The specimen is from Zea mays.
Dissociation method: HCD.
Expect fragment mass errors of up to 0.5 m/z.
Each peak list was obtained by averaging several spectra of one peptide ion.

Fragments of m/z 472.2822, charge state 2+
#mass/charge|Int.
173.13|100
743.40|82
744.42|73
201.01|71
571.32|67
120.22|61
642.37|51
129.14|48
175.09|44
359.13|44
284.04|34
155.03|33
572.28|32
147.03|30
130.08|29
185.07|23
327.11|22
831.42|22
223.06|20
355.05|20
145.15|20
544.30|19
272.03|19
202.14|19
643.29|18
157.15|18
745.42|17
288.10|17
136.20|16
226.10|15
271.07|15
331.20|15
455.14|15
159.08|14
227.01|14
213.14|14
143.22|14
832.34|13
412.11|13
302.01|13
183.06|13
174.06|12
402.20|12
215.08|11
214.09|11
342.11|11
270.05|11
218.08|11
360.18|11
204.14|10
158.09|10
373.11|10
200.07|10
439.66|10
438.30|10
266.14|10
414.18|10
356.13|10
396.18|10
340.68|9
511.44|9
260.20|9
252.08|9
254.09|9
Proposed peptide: AETAVLALR
Est. probability: 0.99
Modifications: none
Monoisotopic mass: 942.5498 Da
Backbone bonds with an ion: 6 of 8
Labelled peaks:
mz,ion
173.13,a2
743.40,y7
201.01,b2
571.32,y5
642.37,y6
175.09,y1
359.13,y3
284.04,b3-H2O
572.28,y5 isotope
355.05,b4-H2O
643.29,y6 isotope
288.10,y2
271.07,y2-NH3
302.01,b3
183.06,b2-H2O
342.11,y3-NH3
360.18,y3 isotope
373.11,b4